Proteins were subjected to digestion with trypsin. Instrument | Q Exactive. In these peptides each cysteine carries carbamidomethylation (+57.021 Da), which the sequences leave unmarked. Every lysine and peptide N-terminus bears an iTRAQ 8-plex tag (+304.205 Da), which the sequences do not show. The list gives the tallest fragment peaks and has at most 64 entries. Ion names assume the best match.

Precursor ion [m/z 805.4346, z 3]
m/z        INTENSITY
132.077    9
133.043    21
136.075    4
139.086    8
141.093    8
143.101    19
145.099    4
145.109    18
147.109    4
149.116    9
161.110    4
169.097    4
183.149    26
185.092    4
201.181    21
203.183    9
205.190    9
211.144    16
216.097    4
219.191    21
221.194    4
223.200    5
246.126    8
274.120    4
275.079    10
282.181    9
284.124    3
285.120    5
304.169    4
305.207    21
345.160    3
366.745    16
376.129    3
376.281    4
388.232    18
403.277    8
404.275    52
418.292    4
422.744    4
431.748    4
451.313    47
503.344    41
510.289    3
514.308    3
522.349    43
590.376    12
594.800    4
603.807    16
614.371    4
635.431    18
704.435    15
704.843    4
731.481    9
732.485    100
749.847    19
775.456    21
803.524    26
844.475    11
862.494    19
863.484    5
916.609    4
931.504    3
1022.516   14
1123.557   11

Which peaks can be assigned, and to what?
451.31	y1+
522.35	y2+
635.43	y3+
732.49	y4+
366.75	y4++
803.52	y5+
916.61	y6+
404.28	b1+
503.34	b2+
590.38	b3+
775.46	b5+
862.49	b6+
1022.52	b7+
1123.56	b8+
844.48	b6-H2O+
376.28	a1+
169.10	internal-AP
183.15	internal-PL-CO
211.14	internal-PL
216.10	internal-TN
246.13	internal-CL-CO
274.12	internal-CL
275.08	internal-NC
133.04	imm(C(cam))

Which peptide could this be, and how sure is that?
  VVSNASCTTNCLAPLAK [almost certain, 99%]